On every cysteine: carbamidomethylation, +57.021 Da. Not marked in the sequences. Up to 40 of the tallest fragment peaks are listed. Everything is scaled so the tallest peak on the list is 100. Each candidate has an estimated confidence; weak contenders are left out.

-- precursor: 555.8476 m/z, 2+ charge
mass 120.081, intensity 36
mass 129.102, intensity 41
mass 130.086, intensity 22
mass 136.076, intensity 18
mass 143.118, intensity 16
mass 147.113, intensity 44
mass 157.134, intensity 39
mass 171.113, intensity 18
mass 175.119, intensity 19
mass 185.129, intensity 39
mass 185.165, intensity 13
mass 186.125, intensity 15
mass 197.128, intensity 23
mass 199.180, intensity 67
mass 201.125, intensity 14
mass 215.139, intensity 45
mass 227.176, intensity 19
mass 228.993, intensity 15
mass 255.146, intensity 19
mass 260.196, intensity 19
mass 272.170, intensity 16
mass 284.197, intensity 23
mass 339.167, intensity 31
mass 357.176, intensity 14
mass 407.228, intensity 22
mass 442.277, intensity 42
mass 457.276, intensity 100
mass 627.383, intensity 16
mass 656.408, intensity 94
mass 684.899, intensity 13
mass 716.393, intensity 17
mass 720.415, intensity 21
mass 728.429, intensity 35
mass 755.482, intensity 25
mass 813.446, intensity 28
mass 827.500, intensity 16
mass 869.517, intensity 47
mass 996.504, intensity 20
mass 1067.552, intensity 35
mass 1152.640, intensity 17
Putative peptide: LGIVTGIPGVGK
P(correct): 0.80
Could also be: IGIVTGIPGVGK, probability 0.15
I/L variants: identical fragment masses.
Observed mass: 1109.681 Da
Explained peaks for the first candidate: 129.102 (y1-H2O), 130.086 (y1-NH3), 143.118 (a2), 147.113 (y1), 171.113 (b2), 186.125 (y2-H2O), 284.197 (b3), 457.276 (y5), 627.383 (y7), 728.429 (y8), 827.500 (y9)

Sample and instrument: Conditions of this sample: organism: Metallosphaera javensis and Candidatus Micrarchaeota ARM-1; material: whole cells; treatment: co-culture with symbiont ARM-1. Protein digestion was performed with trypsin. Acquired on Orbitrap Exploris 480 with HCD.